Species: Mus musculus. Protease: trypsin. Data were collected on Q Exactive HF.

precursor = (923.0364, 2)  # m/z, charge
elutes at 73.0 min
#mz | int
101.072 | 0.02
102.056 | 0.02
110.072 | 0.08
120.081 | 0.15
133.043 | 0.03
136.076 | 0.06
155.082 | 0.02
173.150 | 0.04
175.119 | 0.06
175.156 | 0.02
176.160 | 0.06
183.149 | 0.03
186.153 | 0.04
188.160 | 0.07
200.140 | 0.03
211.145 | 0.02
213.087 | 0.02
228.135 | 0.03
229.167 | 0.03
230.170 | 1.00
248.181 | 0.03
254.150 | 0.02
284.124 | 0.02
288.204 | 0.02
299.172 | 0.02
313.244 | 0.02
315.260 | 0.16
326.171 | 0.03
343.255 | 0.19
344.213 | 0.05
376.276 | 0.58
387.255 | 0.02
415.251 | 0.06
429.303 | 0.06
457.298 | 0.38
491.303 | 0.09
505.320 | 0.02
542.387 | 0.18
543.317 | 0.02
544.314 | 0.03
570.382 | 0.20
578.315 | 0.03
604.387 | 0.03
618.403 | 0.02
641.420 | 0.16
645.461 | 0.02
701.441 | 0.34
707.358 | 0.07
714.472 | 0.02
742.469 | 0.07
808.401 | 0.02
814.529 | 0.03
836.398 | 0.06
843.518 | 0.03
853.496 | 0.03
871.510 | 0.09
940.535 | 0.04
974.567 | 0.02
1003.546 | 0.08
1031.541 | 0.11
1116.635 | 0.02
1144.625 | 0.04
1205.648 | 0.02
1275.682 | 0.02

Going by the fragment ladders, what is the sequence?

Neutral precursor mass: 1844.058 Da, from m/z 923.0364 at charge 2+.

The y ladder begins at 19.018 (water plus a proton) and is read from the C-terminus:
y1 376.276: +357.258 = K(+229.16)
y2 491.303: +115.027 = D
y3 604.387: +113.084 = L/I
y4 701.441: +97.054 = P
y5 814.529: +113.088 = L/I
y(n) 1275.682: +461.153 = a gap, not read here
MH+ exceeds the last y ion by 569.38, corresponding to a gap, not read here

Reading the b ions from the N-terminus, with a proton (1.007) as the start:
b1 343.255: +342.248 = L/I with the terminal +229.16
b2 457.298: +114.043 = N
b3 570.382: +113.084 = L/I
b4 641.420: +71.038 = A
b5 742.469: +101.049 = T
b6 871.510: +129.041 = E
b7 1031.541: +160.031 = C(+57.02)
b8 1144.625: +113.084 = L/I

The assignment is [TMT6plex]-LNIATEC[Carbamidomethyl]LPLDK[TMT6plex], and calculation gives its mass as 1844.048 Da. Note that the steps do not separate L from I.

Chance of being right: 99%
Fragment assignments: 102.056 [imm E], 133.043 [imm C(cam)], 183.149 [internal LP-CO], 200.140 [internal NI-CO], 211.145 [internal LP], 228.135 [internal NI], 230.170 [tag ion], 299.172 [internal NIA], 315.260 [a1], 326.171 [internal PLD], 343.255 [b1], 376.276 [y1], 429.303 [a2], 457.298 [b2], 491.303 [y2], 542.387 [a3], 570.382 [b3], 604.387 [y3], 641.420 [b4], 701.441 [y4], 714.472 [a5], 742.469 [b5], 814.529 [y5], 843.518 [a6], 853.496 [b6-H2O], 871.510 [b6], 1003.546 [a7], 1031.541 [b7], 1116.635 [a8], 1144.625 [b8], 1275.682 [y9]